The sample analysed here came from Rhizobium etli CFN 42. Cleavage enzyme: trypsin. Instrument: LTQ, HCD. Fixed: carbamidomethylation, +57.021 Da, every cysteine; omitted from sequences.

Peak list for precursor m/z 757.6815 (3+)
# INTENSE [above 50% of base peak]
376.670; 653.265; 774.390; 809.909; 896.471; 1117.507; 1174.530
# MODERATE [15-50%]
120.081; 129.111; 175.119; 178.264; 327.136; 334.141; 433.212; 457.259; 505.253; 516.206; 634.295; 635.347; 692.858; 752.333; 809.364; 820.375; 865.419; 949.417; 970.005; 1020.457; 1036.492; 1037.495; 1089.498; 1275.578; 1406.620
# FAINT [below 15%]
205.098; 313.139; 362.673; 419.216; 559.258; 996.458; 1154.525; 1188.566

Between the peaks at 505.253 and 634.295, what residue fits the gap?
That is a gap of 129.042, so it matches glutamate (E) (residue mass 129.043).

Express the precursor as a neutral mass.
The value is 2270.023 Da, the product of (m/z − 1.00728) and 3.

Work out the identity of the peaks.
175.119: y1
327.136: b5^2
376.670: b6^2
433.212: b7^2
505.253: y4
516.206: b4
559.258: y9^2
634.295: y5
653.265: b5
752.333: b6
820.375: y6
865.419: b7
949.417: y7
996.458: b8
1020.457: y8
1117.507: y9
1154.525: b10
1174.530: y10
1275.578: y11
1406.620: y12

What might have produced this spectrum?
ERDDHVIMTGPAEWEWSGR
Confidence: confident

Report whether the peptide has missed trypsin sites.
The missed-cleavage count is 1, with no cut after R2.